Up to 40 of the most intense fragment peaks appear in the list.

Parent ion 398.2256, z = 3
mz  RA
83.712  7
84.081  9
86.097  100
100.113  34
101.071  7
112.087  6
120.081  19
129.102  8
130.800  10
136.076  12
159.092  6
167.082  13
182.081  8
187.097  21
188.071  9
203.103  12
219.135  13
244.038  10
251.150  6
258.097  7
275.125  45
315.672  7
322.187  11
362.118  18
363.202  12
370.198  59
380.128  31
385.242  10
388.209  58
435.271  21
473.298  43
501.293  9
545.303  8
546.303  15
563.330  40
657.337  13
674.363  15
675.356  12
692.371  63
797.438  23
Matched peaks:
mz,ion
86.10,L/I immonium
101.07,Q immonium
112.09,R-NH3 immonium
120.08,F immonium
251.15,b4++
275.13,b2+
315.67,b5++
322.19,y2+
370.20,b3-H2O+
388.21,b3+
435.27,y3+
473.30,a4+
501.29,b4+
546.30,y4-NH3+
563.33,y4+
674.36,y5-H2O+
692.37,y5+
Suggested sequence: HHIIEQLRF
Confidence in the match: confident, 99%
Other contenders: n/a
Molecular formula: C55H85N17O13
Theoretical neutral mass: 1191.6513 Da
Mass error: +3.1 ppm
Matched intensity: 63%
Bonds covered: 6 of 8
Protein: CAAX prenyl protease 2 (RCE1, Q9Y256)
Protein positions: 210-218
Organism: Homo sapiens
Observed mass: 1191.655 Da
Stretches of unproven order: R8-F9

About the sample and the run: Sample source (organism): Homo sapiens. Conditions of this sample: material: lung tumor tissue; clinical group: non-small cell lung carcinoma; extract: MHC class I immunoprecipitation (W6/32), eluted peptides. No protease was added before measurement. Mass spectrometer: orbitrap.